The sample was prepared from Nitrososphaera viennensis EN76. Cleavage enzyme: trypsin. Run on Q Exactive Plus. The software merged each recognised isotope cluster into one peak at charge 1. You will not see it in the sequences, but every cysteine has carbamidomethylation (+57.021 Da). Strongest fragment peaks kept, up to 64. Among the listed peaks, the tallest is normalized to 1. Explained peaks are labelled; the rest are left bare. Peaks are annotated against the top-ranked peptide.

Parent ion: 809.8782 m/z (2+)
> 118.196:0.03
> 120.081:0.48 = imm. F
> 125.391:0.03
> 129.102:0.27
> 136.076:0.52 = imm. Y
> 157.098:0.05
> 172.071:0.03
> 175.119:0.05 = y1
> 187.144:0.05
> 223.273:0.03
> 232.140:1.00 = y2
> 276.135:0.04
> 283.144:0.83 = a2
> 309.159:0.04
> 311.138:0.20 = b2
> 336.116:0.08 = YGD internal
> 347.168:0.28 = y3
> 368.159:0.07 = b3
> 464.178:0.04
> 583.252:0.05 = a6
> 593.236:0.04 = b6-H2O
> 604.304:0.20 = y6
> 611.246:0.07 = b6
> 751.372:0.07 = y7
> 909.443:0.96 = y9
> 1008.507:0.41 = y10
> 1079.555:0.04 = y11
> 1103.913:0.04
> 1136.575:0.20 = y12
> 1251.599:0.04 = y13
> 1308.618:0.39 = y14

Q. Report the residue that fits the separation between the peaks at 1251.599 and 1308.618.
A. The interval measures 57.019 and matches glycine (G), residue mass 57.021.

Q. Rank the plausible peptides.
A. FYGDGAVTGFGTVN[Deamidated]GR (confident, 99%)

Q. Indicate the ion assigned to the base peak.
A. What appears at m/z 232.140 is y2, namely the last 2 residues (GR), charge 1+.